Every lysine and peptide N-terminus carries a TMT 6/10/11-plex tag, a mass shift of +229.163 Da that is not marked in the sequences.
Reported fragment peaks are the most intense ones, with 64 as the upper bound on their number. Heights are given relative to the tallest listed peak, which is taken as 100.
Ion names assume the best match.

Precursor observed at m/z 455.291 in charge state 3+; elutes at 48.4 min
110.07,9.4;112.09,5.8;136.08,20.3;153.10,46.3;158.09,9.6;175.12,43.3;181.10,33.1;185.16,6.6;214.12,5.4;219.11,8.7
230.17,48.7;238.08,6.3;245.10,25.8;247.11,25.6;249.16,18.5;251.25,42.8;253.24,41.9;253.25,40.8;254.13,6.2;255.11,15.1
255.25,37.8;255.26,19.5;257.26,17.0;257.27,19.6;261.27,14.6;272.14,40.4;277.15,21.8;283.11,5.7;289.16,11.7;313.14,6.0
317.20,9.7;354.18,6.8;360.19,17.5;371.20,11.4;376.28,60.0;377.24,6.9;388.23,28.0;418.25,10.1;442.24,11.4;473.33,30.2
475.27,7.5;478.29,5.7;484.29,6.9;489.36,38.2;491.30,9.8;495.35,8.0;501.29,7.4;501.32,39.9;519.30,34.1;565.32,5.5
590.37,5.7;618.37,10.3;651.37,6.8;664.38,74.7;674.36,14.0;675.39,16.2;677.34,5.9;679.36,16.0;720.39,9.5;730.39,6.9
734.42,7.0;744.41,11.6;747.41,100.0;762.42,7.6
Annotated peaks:
230.17 intact tag
317.20 b1
376.28 y1
418.25 b2
489.36 y2
491.30 a3
501.29 b3-H2O
519.30 b3
590.37 a4
618.37 b4
675.39 b5
734.42 a6
744.41 b6-H2O
762.42 b6
Assignment: STTVGSILK - very strong, 99%
Modifications: only the fixed ones
Calculated mass: 1362.8488 Da
Matched intensity: 21%
Bonds covered: 8 of 8
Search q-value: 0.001

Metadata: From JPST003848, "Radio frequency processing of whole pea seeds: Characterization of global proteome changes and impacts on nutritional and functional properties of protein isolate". Derived from Lathyrus oleraceus subsp. oleraceus. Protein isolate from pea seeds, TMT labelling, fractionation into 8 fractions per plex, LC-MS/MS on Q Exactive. The sample: material: seed protein isolate. Protein cleavage by trypsin. Acquisition was done on Q Exactive.